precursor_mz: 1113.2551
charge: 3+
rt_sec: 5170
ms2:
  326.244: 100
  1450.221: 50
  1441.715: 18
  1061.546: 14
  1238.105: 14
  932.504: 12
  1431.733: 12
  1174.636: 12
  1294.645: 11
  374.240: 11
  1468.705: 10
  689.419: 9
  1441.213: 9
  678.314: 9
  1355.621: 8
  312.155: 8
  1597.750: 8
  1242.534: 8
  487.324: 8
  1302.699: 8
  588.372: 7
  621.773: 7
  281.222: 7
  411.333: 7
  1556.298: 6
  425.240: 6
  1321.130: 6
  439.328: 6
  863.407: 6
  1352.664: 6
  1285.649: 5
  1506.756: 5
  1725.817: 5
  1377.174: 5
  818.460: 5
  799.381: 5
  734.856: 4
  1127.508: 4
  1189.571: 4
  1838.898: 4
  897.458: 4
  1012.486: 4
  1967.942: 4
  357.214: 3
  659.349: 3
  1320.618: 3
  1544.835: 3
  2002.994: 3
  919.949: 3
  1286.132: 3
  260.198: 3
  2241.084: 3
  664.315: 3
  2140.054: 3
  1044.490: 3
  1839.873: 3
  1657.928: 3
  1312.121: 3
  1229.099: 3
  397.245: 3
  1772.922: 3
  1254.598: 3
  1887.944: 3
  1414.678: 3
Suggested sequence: IIVIPVDLPHTHDDDLIEQLENETTLNIK (confidence 99%)
Modifications: none
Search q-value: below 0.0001
Observed mass: 3336.743 Da
Order not shown by the fragments: P5-D7, D15-L16, I28-K29
Interpreted peaks: {"260.198": "y2", "312.155": "internal PVD", "326.244": "b3", "357.214": "y3-NH3", "374.240": "y3", "411.333": "a4", "425.240": "internal IPVD", "439.328": "b4", "487.324": "y4", "588.372": "y5", "659.349": "internal PVDLPH", "689.419": "y6", "818.460": "y7", "932.504": "y8", "1061.546": "y9", "1174.636": "y10", "1189.571": "y20^2+", "1229.099": "y21-H2O^2+", "1238.105": "y21^2+", "1285.649": "y11-NH3", "1286.132": "y22-NH3^2+", "1294.645": "y22^2+", "1302.699": "y11", "1431.733": "y12", "1441.213": "y25-H2O^2+", "1441.715": "y25-NH3^2+", "1450.221": "y25^2+", "1506.756": "y26^2+", "1544.835": "y13", "1556.298": "y27^2+", "1772.922": "y15", "1887.944": "y16", "2002.994": "y17", "2140.054": "y18", "2241.084": "y19"}

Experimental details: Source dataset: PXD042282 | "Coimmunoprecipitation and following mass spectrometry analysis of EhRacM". The sample analysed here came from Entamoeba histolytica HM-1:IMSS. The sample: strain: HM-1:IMSS; material: trophozoites; genotype: HA-EhRacM overexpression; treatment: DSP crosslinking; medium: BIS medium; extract: anti-HA co-immunoprecipitation eluate. Protein digestion was performed with trypsin. Mass spectrometer: Orbitrap Fusion Lumos.